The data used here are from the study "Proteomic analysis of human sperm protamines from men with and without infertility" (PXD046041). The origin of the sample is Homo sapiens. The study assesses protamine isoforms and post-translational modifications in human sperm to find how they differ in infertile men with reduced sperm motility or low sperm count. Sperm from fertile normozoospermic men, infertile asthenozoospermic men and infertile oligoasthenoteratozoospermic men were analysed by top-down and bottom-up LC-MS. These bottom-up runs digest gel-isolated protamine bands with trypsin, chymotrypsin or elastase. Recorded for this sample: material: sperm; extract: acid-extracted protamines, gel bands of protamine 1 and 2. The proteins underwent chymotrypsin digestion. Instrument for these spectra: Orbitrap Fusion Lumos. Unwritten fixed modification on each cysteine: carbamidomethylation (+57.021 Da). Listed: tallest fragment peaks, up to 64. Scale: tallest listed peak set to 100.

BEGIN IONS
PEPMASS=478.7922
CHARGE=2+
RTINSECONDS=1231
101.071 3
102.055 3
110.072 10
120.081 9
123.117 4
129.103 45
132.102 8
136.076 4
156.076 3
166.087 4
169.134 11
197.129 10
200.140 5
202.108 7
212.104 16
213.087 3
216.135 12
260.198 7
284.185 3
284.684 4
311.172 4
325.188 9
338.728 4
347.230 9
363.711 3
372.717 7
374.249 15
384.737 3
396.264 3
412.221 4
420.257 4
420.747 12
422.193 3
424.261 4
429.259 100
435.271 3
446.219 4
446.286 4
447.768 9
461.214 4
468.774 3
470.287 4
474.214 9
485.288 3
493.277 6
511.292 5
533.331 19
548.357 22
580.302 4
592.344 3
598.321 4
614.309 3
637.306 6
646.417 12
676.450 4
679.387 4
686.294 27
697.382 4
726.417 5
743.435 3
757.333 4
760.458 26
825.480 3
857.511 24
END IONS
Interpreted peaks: 132.102 -> y1 | 260.198 -> y2 | 347.230 -> y3 | 533.331 -> y5 | 646.417 -> y6 | 760.458 -> y7 | 857.511 -> y8 | 429.259 -> y8++ | 197.129 -> b2 | 311.172 -> b3 | 424.261 -> b4 | 511.292 -> b5 | 825.480 -> b8 | 743.435 -> y7-NH3 | 420.257 -> y8-H2O++ | 420.747 -> y8-NH3++ | 493.277 -> b5-H2O | 592.344 -> b6-H2O | 169.134 -> a2 | 396.264 -> a4 | 212.104 -> internal PN | 216.135 -> internal SK | 325.188 -> internal PNL | 412.221 -> internal PNLS | 598.321 -> internal PNLSVS
Peptide: VPNLSVSKL
Est. probability: 99%
Modifications: none; Elemental formula: C43H77N11O13; Precursor error: -0.4 ppm; Share of listed intensity explained: 55%; Bond coverage: 8 of 8; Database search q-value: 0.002; From protein: Histone H1t (H1-6, P22492); Protein positions: 39-47; Protein's organism: Homo sapiens